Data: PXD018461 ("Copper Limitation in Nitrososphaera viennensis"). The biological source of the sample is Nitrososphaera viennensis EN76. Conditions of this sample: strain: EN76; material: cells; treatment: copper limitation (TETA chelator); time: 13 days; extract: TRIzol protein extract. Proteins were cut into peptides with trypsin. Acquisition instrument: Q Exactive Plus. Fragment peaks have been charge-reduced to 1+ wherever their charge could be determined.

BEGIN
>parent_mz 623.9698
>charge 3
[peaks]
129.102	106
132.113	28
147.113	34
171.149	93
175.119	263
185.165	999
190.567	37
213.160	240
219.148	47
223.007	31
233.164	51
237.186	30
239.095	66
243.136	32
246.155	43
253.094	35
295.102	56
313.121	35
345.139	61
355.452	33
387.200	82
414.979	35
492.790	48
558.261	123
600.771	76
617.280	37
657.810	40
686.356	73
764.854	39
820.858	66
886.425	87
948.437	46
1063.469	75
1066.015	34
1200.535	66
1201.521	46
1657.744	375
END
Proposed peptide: VIENTLHDMMKGNPDR
Confidence: near certain, 99%
Alternative assignments: none found
PTMs: none; Source protein: 30S ribosomal protein S3ae (rps3ae, A0A060HH27); Position in protein: 50-65; Species: Nitrososphaera viennensis
Ions assigned:
175.12 y1
387.20 y3
558.26 y5
686.36 y6
948.44 y8
1063.47 y9
1200.54 y10
600.77 y10++
764.85 y13++
1657.74 y14
213.16 b2
820.86 y14-NH3++
185.17 a2
243.14 int. IE
253.09 int. HD
345.14 int. ENT